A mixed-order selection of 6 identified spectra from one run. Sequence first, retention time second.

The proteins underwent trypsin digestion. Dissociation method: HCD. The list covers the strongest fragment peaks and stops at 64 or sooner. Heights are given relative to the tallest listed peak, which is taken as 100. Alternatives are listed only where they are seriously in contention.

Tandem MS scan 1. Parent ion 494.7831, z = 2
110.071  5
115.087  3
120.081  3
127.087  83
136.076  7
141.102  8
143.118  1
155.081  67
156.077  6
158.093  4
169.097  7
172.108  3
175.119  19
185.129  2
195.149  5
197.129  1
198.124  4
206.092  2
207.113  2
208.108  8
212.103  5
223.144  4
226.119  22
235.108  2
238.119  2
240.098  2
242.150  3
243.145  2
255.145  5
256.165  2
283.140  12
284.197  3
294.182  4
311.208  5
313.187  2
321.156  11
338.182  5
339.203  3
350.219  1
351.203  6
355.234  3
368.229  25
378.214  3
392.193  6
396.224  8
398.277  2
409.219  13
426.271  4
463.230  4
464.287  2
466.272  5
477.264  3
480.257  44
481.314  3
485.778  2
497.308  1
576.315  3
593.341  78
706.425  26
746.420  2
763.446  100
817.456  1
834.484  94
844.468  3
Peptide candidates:
- GPAGLLAAYR: 99%
Matched peaks: 175.119 (y1), 338.182 (y2), 409.219 (y3), 480.257 (y4), 593.341 (y5), 706.425 (y6), 763.446 (y7), 834.484 (y8), 466.272 (y9^2), 155.081 (b2), 226.119 (b3), 283.140 (b4), 396.224 (b5), 158.093 (y1-NH3), 321.156 (y2-NH3), 392.193 (y3-NH3), 463.230 (y4-NH3), 576.315 (y5-NH3), 746.420 (y7-NH3), 817.456 (y8-NH3), 208.108 (b3-H2O), 378.214 (b5-H2O), 127.087 (a2), 198.124 (a3), 255.145 (a4), 368.229 (a5), 485.778 (prec-H2O^2), 141.102 (internal PA-CO), 169.097 (internal PA), 185.129 (internal LA), 207.113 (internal AY-CO), 235.108 (internal AY), 242.150 (internal AGL), 256.165 (internal LAA), 284.197 (internal GLL), 339.203 (internal PAGL), 355.234 (internal AGLL), 136.076 (imm. Y)
RT (min): 59.5

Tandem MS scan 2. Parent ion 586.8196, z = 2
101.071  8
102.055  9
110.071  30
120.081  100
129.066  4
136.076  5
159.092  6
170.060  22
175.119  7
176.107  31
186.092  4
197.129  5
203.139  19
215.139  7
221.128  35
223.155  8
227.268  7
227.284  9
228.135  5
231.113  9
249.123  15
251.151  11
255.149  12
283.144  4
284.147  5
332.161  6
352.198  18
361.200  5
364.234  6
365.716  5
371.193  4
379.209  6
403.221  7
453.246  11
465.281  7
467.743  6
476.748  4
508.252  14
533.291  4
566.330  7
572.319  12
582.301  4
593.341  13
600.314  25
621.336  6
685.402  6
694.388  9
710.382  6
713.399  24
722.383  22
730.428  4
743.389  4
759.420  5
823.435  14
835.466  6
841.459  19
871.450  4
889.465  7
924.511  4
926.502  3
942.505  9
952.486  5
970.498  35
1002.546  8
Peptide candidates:
- FTTIHIQELA: 99%
Matched peaks: 203.139 (y2), 710.382 (y6), 924.511 (y8), 249.123 (b2), 600.314 (b5), 713.399 (b6), 841.459 (b7), 970.498 (b8), 231.113 (b2-H2O), 332.161 (b3-H2O), 582.301 (b5-H2O), 952.486 (b8-H2O), 476.748 (b8-H2O^2), 533.291 (b9-H2O^2), 221.128 (a2), 572.319 (a5), 685.402 (a6), 942.505 (a8), 197.129 (internal TI-H2O), 215.139 (internal TI), 223.155 (internal IH-CO), 251.151 (internal IH), 352.198 (internal TIH), 364.234 (internal IHI), 371.193 (internal IQE), 379.209 (internal HIQ), 453.246 (internal TTIH), 465.281 (internal TIHI), 508.252 (internal HIQE), 101.071 (imm. Q), 102.055 (imm. E), 110.071 (imm. H), 120.081 (imm. F)
RT (min): 44.6

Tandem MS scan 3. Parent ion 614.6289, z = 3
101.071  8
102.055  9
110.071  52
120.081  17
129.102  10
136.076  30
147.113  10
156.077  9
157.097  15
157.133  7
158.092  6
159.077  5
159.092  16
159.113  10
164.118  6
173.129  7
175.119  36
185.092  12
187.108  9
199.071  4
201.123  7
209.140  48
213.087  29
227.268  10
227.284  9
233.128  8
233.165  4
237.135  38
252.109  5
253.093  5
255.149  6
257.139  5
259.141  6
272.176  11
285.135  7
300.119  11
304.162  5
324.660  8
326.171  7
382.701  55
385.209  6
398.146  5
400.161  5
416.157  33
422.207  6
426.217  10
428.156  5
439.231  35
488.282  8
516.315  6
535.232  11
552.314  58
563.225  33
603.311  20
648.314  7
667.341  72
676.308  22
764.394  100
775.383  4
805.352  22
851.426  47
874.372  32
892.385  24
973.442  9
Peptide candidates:
- YDHFIESVSPDIYTR: 99%
Matched peaks: 175.119 (y1), 439.231 (y3), 552.314 (y4), 667.341 (y5), 764.394 (y6), 382.701 (y6^2), 851.426 (y7), 426.217 (y7^2), 416.157 (b3), 563.225 (b4), 676.308 (b5), 805.352 (b6), 892.385 (b7), 158.092 (y1-NH3), 259.141 (y2-NH3), 422.207 (y3-NH3), 398.146 (b3-H2O), 874.372 (b7-H2O), 973.442 (b8-H2O), 535.232 (a4), 648.314 (a5), 157.097 (internal SP-CO), 159.113 (internal SV-CO), 185.092 (internal SP), 187.108 (internal SV), 213.087 (internal PD), 253.093 (internal DH), 257.139 (internal HF-CO), 285.135 (internal HF), 300.119 (internal SPD), 326.171 (internal PDI), 400.161 (internal DHF), 102.055 (imm. E), 110.071 (imm. H), 120.081 (imm. F), 136.076 (imm. Y)
RT (min): 43.2

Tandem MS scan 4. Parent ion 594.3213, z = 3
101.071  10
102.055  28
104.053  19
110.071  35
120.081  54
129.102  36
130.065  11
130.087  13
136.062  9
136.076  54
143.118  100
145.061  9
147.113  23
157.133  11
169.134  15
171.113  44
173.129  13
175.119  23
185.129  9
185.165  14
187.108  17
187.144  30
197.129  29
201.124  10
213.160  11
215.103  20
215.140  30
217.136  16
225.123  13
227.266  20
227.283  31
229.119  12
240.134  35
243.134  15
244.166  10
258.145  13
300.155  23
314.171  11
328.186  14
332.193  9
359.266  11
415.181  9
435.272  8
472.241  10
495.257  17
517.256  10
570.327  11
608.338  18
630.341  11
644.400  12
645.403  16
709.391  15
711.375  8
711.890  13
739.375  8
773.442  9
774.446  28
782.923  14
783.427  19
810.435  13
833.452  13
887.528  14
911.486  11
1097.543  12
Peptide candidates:
- (+43.01)-TIVDVLDATTTLYNAK: 85%
Matched peaks: 147.113 (y1), 332.193 (y3), 495.257 (y4), 608.338 (y5), 709.391 (y6), 810.435 (y7), 911.486 (y8), 1097.543 (y10), 145.061 (b1), 258.145 (b2), 472.241 (b4), 129.102 (y1-H2O), 130.087 (y1-NH3), 201.124 (y2-NH3), 240.134 (b2-H2O), 300.155 (internal LDA), 314.171 (internal VDV), 328.186 (internal IVD), 136.076 (imm. Y)
RT (min): 85.6

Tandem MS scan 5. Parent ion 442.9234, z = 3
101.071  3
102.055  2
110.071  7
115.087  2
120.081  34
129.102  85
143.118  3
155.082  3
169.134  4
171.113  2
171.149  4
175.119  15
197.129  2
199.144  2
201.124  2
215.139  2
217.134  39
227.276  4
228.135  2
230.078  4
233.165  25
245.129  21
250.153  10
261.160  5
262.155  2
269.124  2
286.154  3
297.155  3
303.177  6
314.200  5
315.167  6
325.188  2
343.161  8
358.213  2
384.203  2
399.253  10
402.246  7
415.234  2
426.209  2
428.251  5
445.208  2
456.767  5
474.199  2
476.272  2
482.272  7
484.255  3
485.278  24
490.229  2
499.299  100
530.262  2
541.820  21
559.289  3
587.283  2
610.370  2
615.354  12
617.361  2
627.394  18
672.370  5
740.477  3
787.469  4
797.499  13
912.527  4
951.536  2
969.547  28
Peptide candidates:
- PFIGDGLKPVQR: 99%
Matched peaks: 175.119 (y1), 303.177 (y2), 402.246 (y3), 499.299 (y4), 250.153 (y4^2), 627.394 (y5), 314.200 (y5^2), 740.477 (y6), 797.499 (y7), 399.253 (y7^2), 912.527 (y8), 456.767 (y8^2), 969.547 (y9), 485.278 (y9^2), 541.820 (y10^2), 615.354 (y11^2), 245.129 (b2), 358.213 (b3), 415.234 (b4), 530.262 (b5), 587.283 (b6), 286.154 (y2-NH3), 482.272 (y4-NH3), 610.370 (y5-NH3), 951.536 (y9-H2O), 476.272 (y9-H2O^2), 217.134 (a2), 559.289 (a6), 143.118 (internal IG-CO), 169.134 (internal PV-CO), 171.113 (internal IG), 197.129 (internal PV), 228.135 (internal VQ), 230.078 (internal GDG), 233.165 (internal FI-CO), 261.160 (internal FI), 325.188 (internal PVQ), 343.161 (internal IGDG), 101.071 (imm. Q), 120.081 (imm. F)
RT (min): 45.8

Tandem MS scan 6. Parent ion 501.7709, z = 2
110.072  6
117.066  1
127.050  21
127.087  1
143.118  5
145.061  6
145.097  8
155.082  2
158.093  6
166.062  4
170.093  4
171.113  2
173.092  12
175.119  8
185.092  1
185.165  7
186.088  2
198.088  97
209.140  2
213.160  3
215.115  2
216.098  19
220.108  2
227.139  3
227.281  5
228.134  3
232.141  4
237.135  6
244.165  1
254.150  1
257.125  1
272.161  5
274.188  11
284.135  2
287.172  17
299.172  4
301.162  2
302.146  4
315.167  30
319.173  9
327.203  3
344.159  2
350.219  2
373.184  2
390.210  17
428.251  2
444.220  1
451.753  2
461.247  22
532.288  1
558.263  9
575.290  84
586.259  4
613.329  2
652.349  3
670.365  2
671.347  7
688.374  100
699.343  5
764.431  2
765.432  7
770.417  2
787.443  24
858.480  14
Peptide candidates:
- (+43.01)-TAVINAASGR: 90%
Matched peaks: 175.119 (y1), 232.141 (y2), 319.173 (y3), 390.210 (y4), 461.247 (y5), 575.290 (y6), 688.374 (y7), 787.443 (y8), 858.480 (y9), 145.061 (b1), 216.098 (b2), 315.167 (b3), 428.251 (b4), 613.329 (b6), 158.093 (y1-NH3), 215.115 (y2-NH3), 301.162 (y3-H2O), 302.146 (y3-NH3), 373.184 (y4-NH3), 444.220 (y5-NH3), 558.263 (y6-NH3), 670.365 (y7-H2O), 671.347 (y7-NH3), 770.417 (y8-NH3), 198.088 (b2-H2O), 117.066 (a1), 287.172 (a3), 143.118 (internal AV-CO), 171.113 (internal AV), 185.165 (internal VI-CO), 186.088 (internal NA), 213.160 (internal VI), 228.134 (internal IN), 257.125 (internal NAA), 299.172 (internal INA), 327.203 (internal VIN), 344.159 (internal NAAS)
RT (min): 26.8